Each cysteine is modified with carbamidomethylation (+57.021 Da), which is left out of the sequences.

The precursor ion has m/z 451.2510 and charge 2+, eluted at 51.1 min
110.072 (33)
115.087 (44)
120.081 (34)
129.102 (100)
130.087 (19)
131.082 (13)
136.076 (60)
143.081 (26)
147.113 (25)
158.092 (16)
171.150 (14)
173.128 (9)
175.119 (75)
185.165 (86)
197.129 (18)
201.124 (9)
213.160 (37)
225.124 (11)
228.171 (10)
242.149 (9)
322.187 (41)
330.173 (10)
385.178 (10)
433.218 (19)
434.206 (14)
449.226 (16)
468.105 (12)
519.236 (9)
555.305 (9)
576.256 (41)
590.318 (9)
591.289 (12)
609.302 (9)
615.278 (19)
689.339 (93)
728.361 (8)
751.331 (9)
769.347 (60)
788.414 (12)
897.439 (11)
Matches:
1) LVLGSCPR - firm, 99%
Modifications: only the fixed ones; Mass error: +2.6 ppm; Share of listed intensity explained: 35%; Bond coverage: 5 of 7; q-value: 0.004; Measured neutral mass: 900.487 Da; Residues the ladder does not order: S5-P7
Assignments:
110.072 (33) = unknown
115.087 (44) = unknown
120.081 (34) = unknown
129.102 (100) = unknown
130.087 (19) = unknown
131.082 (13) = unknown
136.076 (60) = unknown
143.081 (26) = unknown
147.113 (25) = unknown
158.092 (16) = y1-NH3
171.150 (14) = unknown
173.128 (9) = unknown
175.119 (75) = y1
185.165 (86) = a2
197.129 (18) = unknown
201.124 (9) = unknown
213.160 (37) = b2
225.124 (11) = unknown
228.171 (10) = unknown
242.149 (9) = unknown
322.187 (41) = unknown
330.173 (10) = unknown
385.178 (10) = unknown
433.218 (19) = unknown
434.206 (14) = unknown
449.226 (16) = unknown
468.105 (12) = unknown
519.236 (9) = y4
555.305 (9) = unknown
576.256 (41) = y5
590.318 (9) = unknown
591.289 (12) = unknown
609.302 (9) = unknown
615.278 (19) = unknown
689.339 (93) = y6
728.361 (8) = unknown
751.331 (9) = unknown
769.347 (60) = unknown
788.414 (12) = y7
897.439 (11) = unknown

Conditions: enzyme=trypsin. These are HCD spectra.